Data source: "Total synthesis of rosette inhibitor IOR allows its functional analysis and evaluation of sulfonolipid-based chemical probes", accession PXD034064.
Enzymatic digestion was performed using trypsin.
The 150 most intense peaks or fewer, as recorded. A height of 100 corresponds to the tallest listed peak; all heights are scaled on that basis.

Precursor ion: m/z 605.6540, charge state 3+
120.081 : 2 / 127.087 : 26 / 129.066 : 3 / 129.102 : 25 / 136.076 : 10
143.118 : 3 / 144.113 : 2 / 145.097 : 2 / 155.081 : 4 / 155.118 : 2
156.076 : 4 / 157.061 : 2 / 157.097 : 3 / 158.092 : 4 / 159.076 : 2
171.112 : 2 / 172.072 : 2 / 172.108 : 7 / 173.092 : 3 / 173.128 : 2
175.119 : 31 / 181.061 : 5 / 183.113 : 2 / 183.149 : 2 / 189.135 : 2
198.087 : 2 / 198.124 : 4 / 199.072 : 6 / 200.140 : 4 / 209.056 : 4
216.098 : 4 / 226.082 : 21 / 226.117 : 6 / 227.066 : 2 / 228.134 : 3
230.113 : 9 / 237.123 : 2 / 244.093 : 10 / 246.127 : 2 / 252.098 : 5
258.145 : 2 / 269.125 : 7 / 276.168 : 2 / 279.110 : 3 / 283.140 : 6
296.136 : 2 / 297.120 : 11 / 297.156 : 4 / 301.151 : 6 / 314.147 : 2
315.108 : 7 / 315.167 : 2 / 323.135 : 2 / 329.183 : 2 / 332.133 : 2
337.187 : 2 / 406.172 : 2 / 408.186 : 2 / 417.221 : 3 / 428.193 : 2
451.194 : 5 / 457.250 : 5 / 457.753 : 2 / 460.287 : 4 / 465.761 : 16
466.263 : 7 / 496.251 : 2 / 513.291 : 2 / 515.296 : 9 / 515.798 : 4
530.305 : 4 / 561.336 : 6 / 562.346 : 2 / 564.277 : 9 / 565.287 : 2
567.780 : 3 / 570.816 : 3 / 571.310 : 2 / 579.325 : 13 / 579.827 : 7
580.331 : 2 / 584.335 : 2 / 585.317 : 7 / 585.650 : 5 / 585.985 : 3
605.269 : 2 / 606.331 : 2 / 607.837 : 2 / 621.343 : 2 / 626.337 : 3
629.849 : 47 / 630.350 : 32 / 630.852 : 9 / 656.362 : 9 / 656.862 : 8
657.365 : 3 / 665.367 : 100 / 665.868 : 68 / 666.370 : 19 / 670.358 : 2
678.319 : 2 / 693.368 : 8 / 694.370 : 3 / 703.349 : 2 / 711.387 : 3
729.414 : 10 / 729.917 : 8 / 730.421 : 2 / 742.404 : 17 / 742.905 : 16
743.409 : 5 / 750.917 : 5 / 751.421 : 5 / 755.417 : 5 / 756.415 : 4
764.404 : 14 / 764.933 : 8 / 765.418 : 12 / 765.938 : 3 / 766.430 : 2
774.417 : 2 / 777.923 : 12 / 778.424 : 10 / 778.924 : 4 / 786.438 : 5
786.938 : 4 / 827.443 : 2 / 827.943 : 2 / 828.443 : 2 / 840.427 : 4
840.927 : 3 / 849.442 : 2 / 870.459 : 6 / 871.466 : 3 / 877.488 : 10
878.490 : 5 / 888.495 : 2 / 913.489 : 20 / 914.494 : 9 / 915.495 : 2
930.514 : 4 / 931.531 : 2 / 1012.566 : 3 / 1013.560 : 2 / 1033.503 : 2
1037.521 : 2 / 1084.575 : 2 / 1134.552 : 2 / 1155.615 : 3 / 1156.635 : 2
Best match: ENAK[Carbamyl]ATQVPLRPYER, fairly high, 90%
Formula: C78H127N25O25 | Matched intensity: 63% | Bond coverage: 9 of 14 | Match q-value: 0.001 | Organism: Salpingoeca rosetta | Order taken from the database: E1-N2, P9-R11, P12-E14
Peak annotations: 136.076 imm(Y) | 145.097 internal-AT-CO | 155.081 internal-AT-H2O | 158.092 y(1)-NH3 | 173.092 internal-AT | 175.119 y(1) | 200.140 internal-QV-CO | 216.098 a(2) | 226.082 b(2)-H2O | 227.066 b(2)-NH3 | 228.134 internal-QV | 230.113 internal-TQ | 244.093 b(2) | 283.140 internal-ATQ-H2O | 297.120 b(3)-H2O | 301.151 internal-ATQ | 329.183 internal-TQV | 457.250 y(7)-NH3^2+ | 457.753 y(7)-NH3^2+ M+1 | 465.761 y(7)^2+ | 466.263 y(7)^2+ M+1 | 515.296 y(8)^2+ | 515.798 y(8)^2+ M+1 | 530.305 internal-LRPY | 564.277 y(4) | 570.816 y(9)-NH3^2+ | 579.325 y(9)^2+ | 579.827 y(9)^2+ M+1 | 580.331 y(9)^2+ M+2 | 626.337 b(11)^2+ | 629.849 y(10)^2+ | 630.350 y(10)^2+ M+1 | 630.852 y(10)^2+ M+2 | 656.362 y(11)-H2O^2+ | 656.862 y(11)-H2O^2+ M+1 | 657.365 y(11)-H2O^2+ M+2 | 665.367 y(11)^2+ | 665.868 y(11)^2+ M+1 | 666.370 y(11)^2+ M+2 | 703.349 y(5)-NH3 | 742.404 y(12)-NH3^2+ | 742.905 y(12)-NH3^2+ M+1 | 743.409 y(12)-NH3^2+ M+2 | 750.917 y(12)^2+ | 751.421 y(12)^2+ M+1 | 777.923 y(13)-NH3^2+ | 778.424 y(13)-NH3^2+ M+1 | 778.924 y(13)-NH3^2+ M+2 | 786.438 y(13)^2+ | 786.938 y(13)^2+ M+1 | 913.489 y(7)-NH3 | 914.494 y(7)-NH3 M+1 | 915.495 y(7)-NH3 M+2 | 930.514 y(7) | 1012.566 y(8)-NH3